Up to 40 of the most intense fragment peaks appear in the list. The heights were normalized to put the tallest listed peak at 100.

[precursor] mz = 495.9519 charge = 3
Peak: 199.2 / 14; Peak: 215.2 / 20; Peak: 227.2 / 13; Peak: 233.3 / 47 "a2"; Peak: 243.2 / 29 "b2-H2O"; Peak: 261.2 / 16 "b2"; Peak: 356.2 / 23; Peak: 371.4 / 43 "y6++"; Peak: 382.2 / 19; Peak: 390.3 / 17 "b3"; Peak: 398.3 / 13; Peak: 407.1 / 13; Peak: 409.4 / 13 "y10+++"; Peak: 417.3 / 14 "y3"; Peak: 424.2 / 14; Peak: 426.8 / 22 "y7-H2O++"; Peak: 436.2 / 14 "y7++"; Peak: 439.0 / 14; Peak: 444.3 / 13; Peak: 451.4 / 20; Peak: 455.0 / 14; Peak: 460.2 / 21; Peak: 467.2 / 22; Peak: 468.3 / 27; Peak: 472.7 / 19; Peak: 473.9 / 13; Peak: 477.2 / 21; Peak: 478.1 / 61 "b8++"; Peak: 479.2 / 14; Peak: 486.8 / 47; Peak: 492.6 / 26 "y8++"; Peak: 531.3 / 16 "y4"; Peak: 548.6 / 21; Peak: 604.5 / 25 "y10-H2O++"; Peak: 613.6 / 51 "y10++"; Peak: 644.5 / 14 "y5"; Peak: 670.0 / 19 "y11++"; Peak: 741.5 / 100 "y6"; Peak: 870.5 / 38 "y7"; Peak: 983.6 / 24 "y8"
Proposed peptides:
* FLELLEPLNNRK - 99%
PTMs: none | Molecular formula: C68H112N18O19 | Theoretical neutral mass: 1484.8351 Da | Precursor error: -0.8 ppm | Matched intensity: 60% | Measured neutral mass: 1484.834 Da | Residues the ladder does not order: N10-K12

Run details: Species of origin: Pogona vitticeps. Peptides were generated by digestion with trypsin. The spectra were recorded on Orbitrap Fusion Lumos. Fragment masses are of low resolution, good to about 0.5 m/z.